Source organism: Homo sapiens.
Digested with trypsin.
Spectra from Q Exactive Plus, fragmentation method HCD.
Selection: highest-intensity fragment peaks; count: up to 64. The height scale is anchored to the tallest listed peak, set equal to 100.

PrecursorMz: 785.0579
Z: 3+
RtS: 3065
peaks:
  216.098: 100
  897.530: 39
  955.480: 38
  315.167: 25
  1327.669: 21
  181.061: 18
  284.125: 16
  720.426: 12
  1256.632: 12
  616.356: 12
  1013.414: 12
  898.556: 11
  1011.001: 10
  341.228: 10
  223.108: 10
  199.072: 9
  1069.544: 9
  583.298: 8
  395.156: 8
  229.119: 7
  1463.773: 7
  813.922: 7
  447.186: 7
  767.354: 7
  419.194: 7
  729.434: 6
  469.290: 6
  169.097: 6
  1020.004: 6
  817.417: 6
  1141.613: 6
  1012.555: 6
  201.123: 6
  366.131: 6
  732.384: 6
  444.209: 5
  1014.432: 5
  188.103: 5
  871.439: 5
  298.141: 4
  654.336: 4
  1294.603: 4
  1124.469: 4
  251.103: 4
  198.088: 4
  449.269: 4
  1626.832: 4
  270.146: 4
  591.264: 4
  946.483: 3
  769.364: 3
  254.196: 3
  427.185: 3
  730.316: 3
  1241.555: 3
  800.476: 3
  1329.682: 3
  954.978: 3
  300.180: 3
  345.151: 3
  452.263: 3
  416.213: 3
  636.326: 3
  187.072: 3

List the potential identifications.
SQVEPADYK[+8.0142]ADEDPALFQSVK[+8.0142], probability 0.99

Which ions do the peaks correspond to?
  169.097 internal-PA
  187.072 internal-AD
  188.103 a(2)
  198.088 b(2)-H2O
  199.072 b(2)-NH3
  201.123 internal-VE-CO
  216.098 b(2)
  229.119 internal-VE
  254.196 y(2)
  284.125 internal-PAD
  298.141 b(3)-NH3
  300.180 internal-YK[+8.0142]
  315.167 b(3)
  341.228 y(3)
  416.213 a(4)
  427.185 b(4)-NH3
  444.209 b(4)
  447.186 internal-PADY
  449.269 y(8)^2
  452.263 y(4)-NH3
  469.290 y(4)
  583.298 internal-PADYK[+8.0142]
  616.356 y(5)
  654.336 internal-PADYK[+8.0142]A
  729.434 y(6)
  732.384 y(13)^2
  800.476 y(7)
  813.922 y(14)^2
  871.439 y(15)^2
  897.530 y(8)
  946.483 y(17)-H2O^2
  955.480 y(17)^2
  1011.001 y(18)-H2O^2
  1012.555 y(9)
  1020.004 y(18)^2
  1069.544 y(19)^2
  1141.613 y(10)
  1256.632 y(11)
  1327.669 y(12)
  1463.773 y(13)
  1626.832 y(14)